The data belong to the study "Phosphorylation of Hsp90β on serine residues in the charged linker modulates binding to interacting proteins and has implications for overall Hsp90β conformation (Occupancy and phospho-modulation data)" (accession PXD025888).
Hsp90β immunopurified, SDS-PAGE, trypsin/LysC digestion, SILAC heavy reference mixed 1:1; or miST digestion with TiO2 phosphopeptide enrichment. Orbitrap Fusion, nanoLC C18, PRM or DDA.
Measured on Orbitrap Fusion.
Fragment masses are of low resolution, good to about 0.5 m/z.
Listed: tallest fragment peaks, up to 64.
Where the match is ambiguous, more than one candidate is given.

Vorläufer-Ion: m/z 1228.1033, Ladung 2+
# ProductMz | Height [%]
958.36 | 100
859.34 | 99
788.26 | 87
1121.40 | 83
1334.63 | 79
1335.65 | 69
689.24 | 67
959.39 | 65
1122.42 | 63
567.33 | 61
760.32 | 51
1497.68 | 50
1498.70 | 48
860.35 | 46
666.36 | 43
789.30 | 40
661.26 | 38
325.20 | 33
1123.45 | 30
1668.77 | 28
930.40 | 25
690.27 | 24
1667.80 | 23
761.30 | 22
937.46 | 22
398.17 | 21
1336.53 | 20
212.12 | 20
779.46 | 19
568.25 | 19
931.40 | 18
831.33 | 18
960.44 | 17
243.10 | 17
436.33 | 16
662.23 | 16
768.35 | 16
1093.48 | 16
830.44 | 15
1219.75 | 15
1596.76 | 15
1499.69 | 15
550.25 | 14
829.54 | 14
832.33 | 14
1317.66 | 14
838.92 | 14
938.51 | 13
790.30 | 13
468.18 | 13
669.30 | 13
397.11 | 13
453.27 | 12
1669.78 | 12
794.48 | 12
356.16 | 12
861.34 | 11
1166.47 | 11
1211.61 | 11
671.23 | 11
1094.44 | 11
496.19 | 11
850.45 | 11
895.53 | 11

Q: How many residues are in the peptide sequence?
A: 23 residues in total.

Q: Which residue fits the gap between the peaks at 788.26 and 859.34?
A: They sit 71.08 apart, and that matches alanine (A) (residue mass 71.04).

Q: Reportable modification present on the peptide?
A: Yes - a heavy SILAC label on K23.

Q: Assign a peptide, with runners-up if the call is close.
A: YESGDHVAVYPANDSALVNQLGK[+8.0142]
Confidence in the match: 99%
Competing matches: none close

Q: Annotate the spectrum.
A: 958.36 -> b9; 859.34 -> b8; 788.26 -> b7; 1121.40 -> b10; 1334.63 -> y13; 1335.65 -> y13 isotope; 689.24 -> b6; 959.39 -> b9 isotope; 1122.42 -> b10 isotope; 567.33 -> y5; 760.32 -> a7 or b14(2+); 1497.68 -> y14; 1498.70 -> y14 isotope; 860.35 -> b8 isotope; 666.36 -> y6; 789.30 -> b7 isotope; 325.20 -> y3; 1668.77 -> y16 isotope; 930.40 -> a9; 690.27 -> b6 isotope; 1667.80 -> y16; 937.46 -> y9; 212.12 -> y2; 779.46 -> y7; 568.25 -> y5 isotope; 831.33 -> a8; 1093.48 -> a10; 1596.76 -> y15; 550.25 -> y5-17; 1317.66 -> y13-17; 838.92 -> b16(2+); 938.51 -> y9 isotope; 453.27 -> y4; 1166.47 -> y11; 671.23 -> b6-18; 850.45 -> y8; 895.53 -> b17(2+)

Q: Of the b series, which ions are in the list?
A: b6, b7, b8, b9, b10, b16 and b17.

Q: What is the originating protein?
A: NADPH--cytochrome P450 reductase (POR, P16435), residues 314 to 336.

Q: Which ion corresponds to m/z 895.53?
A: m/z 895.53 represents b17(2+), namely the first 17 residues (YESGDHVAVYPANDSAL), charge 2+.

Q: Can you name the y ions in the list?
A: y2, y3, y4, y5, y6, y7, y8, y9, y11, y13, y14, y15 and y16.